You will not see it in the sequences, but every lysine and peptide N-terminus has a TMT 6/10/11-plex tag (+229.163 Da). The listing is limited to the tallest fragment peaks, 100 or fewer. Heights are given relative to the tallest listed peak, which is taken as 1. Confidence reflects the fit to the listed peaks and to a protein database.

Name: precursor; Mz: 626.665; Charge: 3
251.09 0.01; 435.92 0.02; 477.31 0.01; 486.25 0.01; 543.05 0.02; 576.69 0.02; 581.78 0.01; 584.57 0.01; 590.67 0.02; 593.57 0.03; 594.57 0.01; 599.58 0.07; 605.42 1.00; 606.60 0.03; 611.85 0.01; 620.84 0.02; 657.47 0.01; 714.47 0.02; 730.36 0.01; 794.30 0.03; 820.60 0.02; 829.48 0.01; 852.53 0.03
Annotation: y6 = 794.30; b7²⁺ = 543.05; b8²⁺ = 593.57; precursor-H2O³⁺ = 620.84
Potential peptides: {"RDIQQTLTQNM(+15.99)ER": 0.90}
Modifications: oxidation on M11; Chemical formula: C73[13C]4H133N24[15N]O27S; Calculated monoisotopic mass: 1876.9628 Da; Protein: Exportin-5 (XPO5, Q9HAV4); Residues: 176-188; Protein's organism: Homo sapiens; Residues whose order the peaks leave open: R1-L7, Q9-R13

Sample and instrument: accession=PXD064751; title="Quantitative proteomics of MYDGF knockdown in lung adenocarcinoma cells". The sample was prepared from Homo sapiens. Protease for the digest: trypsin. Spectra were recorded on Orbitrap Fusion Lumos using CID fragmentation. Fragments were measured at unit resolution, so match them within 0.5 m/z.